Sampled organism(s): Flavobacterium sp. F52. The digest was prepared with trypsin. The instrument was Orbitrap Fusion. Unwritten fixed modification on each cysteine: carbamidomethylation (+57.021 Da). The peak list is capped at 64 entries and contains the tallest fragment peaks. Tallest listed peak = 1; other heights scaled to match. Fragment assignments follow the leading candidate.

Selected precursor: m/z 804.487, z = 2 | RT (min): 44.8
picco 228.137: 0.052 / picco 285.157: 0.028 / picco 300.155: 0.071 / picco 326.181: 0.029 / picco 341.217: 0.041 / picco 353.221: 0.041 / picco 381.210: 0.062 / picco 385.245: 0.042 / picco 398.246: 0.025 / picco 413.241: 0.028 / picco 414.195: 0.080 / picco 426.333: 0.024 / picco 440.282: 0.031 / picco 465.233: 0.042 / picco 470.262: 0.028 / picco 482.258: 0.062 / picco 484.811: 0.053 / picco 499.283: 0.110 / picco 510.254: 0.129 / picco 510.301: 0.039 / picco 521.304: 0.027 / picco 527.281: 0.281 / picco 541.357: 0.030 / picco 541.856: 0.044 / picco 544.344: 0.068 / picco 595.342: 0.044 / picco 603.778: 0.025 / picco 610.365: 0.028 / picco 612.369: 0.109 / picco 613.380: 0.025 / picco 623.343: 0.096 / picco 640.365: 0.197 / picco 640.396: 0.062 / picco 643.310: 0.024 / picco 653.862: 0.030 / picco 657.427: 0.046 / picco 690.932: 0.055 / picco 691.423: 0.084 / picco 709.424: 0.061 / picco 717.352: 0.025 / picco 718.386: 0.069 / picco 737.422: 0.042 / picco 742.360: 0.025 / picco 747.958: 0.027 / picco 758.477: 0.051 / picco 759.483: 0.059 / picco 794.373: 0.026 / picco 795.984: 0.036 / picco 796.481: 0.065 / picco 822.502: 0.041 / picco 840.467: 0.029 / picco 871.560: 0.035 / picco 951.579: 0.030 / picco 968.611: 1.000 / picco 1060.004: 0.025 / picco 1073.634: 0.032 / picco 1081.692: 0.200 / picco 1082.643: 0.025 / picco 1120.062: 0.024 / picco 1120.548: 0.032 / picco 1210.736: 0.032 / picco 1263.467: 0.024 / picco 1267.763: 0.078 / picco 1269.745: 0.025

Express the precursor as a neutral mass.
By the relation M = (m/z − 1.00728) × 2, M is 1606.959 Da.

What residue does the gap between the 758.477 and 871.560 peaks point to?
Gap 113.083: leucine or isoleucine (L/I), residue mass 113.084.

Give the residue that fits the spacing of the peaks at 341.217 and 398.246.
Observed 57.029, residue mass 57.021, matched to glycine (G).

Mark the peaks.
544.344 -> y5 | 657.427 -> y6 +L | 758.477 -> y7 +T | 871.560 -> y8 +L | 968.611 -> y9 +P | 484.811 -> y9^2 | 1081.692 -> y10 +L | 541.357 -> y10^2 | 1210.736 -> y11 +E | 1267.763 -> y12 +G | 690.932 -> y13^2 +L | 747.958 -> y14^2 +N | 228.137 -> b2 +IN | 341.217 -> b3 +L | 398.246 -> b4 +G | 527.281 -> b5 +E | 640.365 -> b6 +L | 737.422 -> b7 +P | 640.396 -> y6-NH3 | 951.579 -> y9-NH3 | 381.210 -> b4-NH3 | 510.254 -> b5-NH3 | 623.343 -> b6-NH3 | 499.283 -> a5 | 612.369 -> a6 | 709.424 -> a7 | 795.984 -> p-NH3^2 | 285.157 -> internal-NLG | 300.155 -> internal-LGE | 413.241 -> internal-LGEL | 414.195 -> internal-NLGE | 796.481 -> p-NH3^2 iso1

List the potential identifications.
INLGELPLTLNAVLK (near certain, 99%)